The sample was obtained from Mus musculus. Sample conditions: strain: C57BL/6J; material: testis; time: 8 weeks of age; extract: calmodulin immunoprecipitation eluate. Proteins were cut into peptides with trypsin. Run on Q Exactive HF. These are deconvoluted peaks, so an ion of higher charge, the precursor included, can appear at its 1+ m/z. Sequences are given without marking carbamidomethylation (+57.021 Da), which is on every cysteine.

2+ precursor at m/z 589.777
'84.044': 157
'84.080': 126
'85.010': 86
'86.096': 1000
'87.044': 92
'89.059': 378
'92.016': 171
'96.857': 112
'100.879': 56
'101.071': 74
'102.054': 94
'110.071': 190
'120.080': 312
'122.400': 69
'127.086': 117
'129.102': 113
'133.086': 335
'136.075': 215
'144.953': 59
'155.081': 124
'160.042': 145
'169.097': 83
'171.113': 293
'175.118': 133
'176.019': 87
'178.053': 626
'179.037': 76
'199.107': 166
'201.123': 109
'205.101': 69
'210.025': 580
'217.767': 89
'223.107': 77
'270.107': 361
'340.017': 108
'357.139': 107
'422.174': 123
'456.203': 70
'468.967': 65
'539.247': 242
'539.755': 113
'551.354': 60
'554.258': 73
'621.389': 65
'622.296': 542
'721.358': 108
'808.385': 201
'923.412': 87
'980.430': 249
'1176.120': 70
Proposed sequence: TPGDSVSLSCR
Confidence in the match: very high
Share of listed intensity explained: 39%
Cleavages seen: 8 of 10
Peptide ends: one end was not made by the enzyme
Labelled peaks:
86.10 immonium L/I
171.11 a2
175.12 y1
199.11 b2
270.11 internal PGD
422.17 y3
456.20 internal PGDSV
539.25 y10²⁺
622.30 y5
721.36 y6
808.39 y7
923.41 y8
980.43 y9